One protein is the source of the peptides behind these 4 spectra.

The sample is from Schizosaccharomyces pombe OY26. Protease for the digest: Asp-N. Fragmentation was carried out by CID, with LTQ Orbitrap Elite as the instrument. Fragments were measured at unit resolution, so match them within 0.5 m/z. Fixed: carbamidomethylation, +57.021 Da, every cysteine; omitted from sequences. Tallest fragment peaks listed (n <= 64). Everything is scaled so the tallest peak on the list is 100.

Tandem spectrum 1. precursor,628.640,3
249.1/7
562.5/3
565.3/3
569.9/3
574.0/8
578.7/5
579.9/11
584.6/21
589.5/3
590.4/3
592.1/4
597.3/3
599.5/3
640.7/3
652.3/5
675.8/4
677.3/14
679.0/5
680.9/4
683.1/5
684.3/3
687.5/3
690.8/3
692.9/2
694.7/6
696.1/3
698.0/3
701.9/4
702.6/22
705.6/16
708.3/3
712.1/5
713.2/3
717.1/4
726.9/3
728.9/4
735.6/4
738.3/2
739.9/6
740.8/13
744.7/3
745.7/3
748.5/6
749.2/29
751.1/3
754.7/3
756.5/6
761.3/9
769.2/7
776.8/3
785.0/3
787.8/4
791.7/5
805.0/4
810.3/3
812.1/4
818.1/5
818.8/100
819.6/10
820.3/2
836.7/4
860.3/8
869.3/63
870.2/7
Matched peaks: 249.1 = y2, 705.6 = y12++, 740.8 = b12++, 818.8 = b14++, 869.3 = b15++, 579.9 = b15+++, 761.3 = y7-H2O, 584.6 = y15-H2O+++ or y15-NH3+++
Best match: DPYVRNSCLRAFGVTE
Certainty: very high, 98%

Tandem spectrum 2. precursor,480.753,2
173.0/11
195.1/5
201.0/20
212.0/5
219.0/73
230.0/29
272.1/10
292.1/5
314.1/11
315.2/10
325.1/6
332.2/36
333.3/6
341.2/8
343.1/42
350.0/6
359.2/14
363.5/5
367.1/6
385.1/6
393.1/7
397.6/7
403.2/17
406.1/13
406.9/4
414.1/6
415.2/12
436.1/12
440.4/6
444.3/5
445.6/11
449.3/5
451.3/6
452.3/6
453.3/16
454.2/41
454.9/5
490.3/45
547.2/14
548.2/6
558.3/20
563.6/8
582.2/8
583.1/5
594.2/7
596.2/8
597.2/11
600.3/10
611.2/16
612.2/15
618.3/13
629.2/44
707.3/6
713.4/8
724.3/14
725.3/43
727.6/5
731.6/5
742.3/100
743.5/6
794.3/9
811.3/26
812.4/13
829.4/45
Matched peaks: 219.0 = y2, 332.2 = y3, 403.2 = y4, 490.3 = y5, 618.3 = y6, 230.0 = b2, 343.1 = b3, 558.3 = b5, 629.2 = b6, 742.3 = b7, 829.4 = b8, 201.0 = y2-H2O, 314.1 = y3-H2O, 385.1 = y4-H2O, 600.3 = y6-H2O, 713.4 = y7-H2O, 212.0 = b2-H2O, 325.1 = b3-H2O, 611.2 = b6-H2O, 724.3 = b7-H2O, 725.3 = b7-NH3, 811.3 = b8-H2O
Best match: DNLQSALSL
Certainty: very high, 99%

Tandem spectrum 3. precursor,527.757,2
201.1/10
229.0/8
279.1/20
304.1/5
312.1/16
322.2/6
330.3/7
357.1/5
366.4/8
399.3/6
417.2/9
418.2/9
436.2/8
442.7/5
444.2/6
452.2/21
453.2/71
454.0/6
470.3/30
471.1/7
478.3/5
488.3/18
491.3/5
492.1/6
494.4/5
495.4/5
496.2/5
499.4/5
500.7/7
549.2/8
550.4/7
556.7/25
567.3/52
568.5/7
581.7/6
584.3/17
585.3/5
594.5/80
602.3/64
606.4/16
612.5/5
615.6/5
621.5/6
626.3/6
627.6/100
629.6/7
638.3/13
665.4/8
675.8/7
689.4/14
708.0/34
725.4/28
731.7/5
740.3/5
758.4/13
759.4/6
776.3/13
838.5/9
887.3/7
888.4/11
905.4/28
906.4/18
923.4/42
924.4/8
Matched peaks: 279.1 = y2, 453.2 = y4, 567.3 = y5, 638.3 = y6, 725.4 = y7, 838.5 = y8, 417.2 = b4, 488.3 = b5, 602.3 = b6, 689.4 = b7, 776.3 = b8, 923.4 = b9, 549.2 = y5-H2O, 312.1 = b3-H2O, 399.3 = b4-H2O, 470.3 = b5-H2O, 584.3 = b6-H2O, 758.4 = b8-H2O, 905.4 = b9-H2O, 454.0 = y4 isotope, 471.1 = b5-H2O isotope, 924.4 = b9 isotope
Best match: DTISANSSFI
Certainty: very high, 99%

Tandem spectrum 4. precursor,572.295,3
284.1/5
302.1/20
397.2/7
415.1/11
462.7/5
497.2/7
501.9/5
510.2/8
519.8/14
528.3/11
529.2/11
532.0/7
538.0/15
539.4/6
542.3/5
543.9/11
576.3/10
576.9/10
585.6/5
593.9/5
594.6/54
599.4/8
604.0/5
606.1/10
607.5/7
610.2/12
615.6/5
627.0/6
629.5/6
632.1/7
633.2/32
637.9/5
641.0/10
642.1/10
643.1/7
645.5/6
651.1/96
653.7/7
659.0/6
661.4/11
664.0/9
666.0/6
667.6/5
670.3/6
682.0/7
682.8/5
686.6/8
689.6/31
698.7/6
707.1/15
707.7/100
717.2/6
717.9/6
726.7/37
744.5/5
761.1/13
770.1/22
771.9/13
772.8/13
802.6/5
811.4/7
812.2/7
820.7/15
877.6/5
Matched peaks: 538.0 = y9++, 594.6 = y10++, 651.1 = y11++, 707.7 = y12++, 771.9 = y13++, 302.1 = b3, 415.1 = b4, 528.3 = b5, 726.7 = b12++, 820.7 = b14++, 761.1 = b13-H2O++, 770.1 = b13++ or b7
Best match: DGELLIEQHRFLSTG
Certainty: very high, 99%

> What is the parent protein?
Aminopeptidase 1 (ape1, Q9USX1).

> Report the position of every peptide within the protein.
DNLQSALSL (366-374), DGELLIEQHRFLSTG (477-491), DPYVRNSCLRAFGVTE (739-754), DTISANSSFI (856-865).

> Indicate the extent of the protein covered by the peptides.
Together they cover 50 out of 882 residues (6%).